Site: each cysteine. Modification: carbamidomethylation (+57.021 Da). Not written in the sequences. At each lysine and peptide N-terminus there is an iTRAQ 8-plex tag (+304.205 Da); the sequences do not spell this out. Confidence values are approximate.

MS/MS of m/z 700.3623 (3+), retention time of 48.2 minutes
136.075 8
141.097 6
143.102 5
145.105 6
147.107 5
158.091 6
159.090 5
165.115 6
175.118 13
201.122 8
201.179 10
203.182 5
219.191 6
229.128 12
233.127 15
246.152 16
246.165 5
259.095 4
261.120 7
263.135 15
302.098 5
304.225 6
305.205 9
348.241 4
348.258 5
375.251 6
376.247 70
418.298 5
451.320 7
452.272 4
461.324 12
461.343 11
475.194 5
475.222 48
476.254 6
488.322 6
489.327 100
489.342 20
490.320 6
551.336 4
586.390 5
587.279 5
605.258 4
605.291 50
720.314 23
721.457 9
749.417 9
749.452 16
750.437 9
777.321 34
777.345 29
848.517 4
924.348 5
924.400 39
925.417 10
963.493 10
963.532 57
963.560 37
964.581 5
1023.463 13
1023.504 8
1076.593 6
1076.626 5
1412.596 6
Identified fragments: 175.118 y1, 246.152 y2, 476.254 y4, 605.291 y5, 720.314 y6, 777.345 y7, 924.400 y8, 1023.463 y9, 376.247 b1, 489.327 b2, 586.390 b3, 749.452 b4, 848.517 b5, 963.532 b6, 1076.626 b7, 158.091 y1-17, 229.128 y2-17, 587.279 y5-18, 348.258 a1, 461.343 a2, 721.457 a4, 233.127 internal PY-28, 261.120 internal PY, 302.098 internal GN[Deamidated]E, 136.075 Y immonium
Likeliest peptide: ALPYVDIVFGN[Deamidated]ETEAR [high, 99%]
Elemental formula: C88[13C]7H147N22[15N]O30
Theoretical neutral mass: 2098.0889 Da
Intensity explained: 59%
Bond coverage: 14 of 15
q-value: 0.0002
From protein: Adenosine kinase (Ahy_A02g005504, A0A445E7D6)
Location: 212-227
Observed mass: 2098.065 Da
Residues whose order the peaks leave open: T13-E14

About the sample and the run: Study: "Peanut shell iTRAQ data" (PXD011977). Material from Arachis hypogaea was analysed. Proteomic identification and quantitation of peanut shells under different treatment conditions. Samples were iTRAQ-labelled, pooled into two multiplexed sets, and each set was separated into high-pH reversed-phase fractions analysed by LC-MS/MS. Sample conditions: run type: fraction series; material: shell; extract: high-pH reversed-phase peptide fraction; itraq channels: mixed treatment conditions. Digestion protease: trypsin. Spectra from TripleTOF 5600.